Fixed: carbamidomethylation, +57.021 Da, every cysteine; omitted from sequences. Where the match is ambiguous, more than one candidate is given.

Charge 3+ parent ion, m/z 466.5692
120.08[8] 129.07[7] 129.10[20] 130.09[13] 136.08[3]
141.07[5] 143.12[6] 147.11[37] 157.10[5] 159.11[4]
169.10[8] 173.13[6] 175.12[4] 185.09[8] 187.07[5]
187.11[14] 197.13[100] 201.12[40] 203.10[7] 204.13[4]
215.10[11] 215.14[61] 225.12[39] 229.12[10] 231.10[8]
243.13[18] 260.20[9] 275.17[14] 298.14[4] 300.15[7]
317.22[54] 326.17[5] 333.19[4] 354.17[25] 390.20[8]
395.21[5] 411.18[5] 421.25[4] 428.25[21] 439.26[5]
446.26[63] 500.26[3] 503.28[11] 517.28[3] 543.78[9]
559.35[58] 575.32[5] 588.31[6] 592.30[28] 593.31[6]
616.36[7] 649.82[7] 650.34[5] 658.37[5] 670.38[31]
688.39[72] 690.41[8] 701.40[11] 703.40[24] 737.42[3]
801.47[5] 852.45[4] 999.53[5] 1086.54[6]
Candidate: VDPSFDKDSFLK (0.99)
PTMs: none
Molecular formula: C64H96N14O21
Mass error: -1.2 ppm
Bonds covered: 9 of 11
Measured neutral mass: 1396.686 Da
Interpreted peaks: 147.11 [y1] | 260.20 [y2] | 204.13 [y3++] | 737.42 [y6] | 852.45 [y7] | 999.53 [y8] | 500.26 [y8++] | 1086.54 [y9] | 543.78 [y9++] | 592.30 [y10++] | 395.21 [y10+++] | 649.82 [y11++] | 215.10 [b2] | 129.10 [y1-H2O] | 130.09 [y1-NH3] | 187.11 [a2] | 120.08 [imm. F]

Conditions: The biological material was derived from Scophthalmus maximus. Recorded for this sample: material: liver lipid droplets; time: 48 hours post-injection; treatment: PBS injection (control). Enzyme used for proteolysis: trypsin. Measured on Q Exactive HF (HCD).